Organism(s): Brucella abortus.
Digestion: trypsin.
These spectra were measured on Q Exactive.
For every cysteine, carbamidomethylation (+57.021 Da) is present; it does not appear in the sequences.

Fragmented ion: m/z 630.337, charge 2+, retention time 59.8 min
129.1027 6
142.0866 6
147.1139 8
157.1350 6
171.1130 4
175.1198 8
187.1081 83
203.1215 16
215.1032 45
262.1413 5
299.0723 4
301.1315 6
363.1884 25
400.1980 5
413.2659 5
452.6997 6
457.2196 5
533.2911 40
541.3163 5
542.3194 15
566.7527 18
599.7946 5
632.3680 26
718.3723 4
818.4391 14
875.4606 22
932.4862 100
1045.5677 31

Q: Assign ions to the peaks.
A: {"147.1139": "y1+ +K", "262.1413": "y2+ +D", "363.1884": "y3+ +T", "533.2911": "y5+ +GI", "632.3680": "y6+ +V", "818.4391": "y7+ +W", "875.4606": "y8+ +G", "932.4862": "y9+ +G", "1045.5677": "y10+ +I", "215.1032": "b2+ +DV", "129.1027": "y1-H2O+", "187.1081": "a2+", "171.1130": "int IG", "301.1315": "int GGW", "400.1980": "int GGWV"}

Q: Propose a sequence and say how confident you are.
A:
#1 DVIGGWVGITDK (prob. 0.99)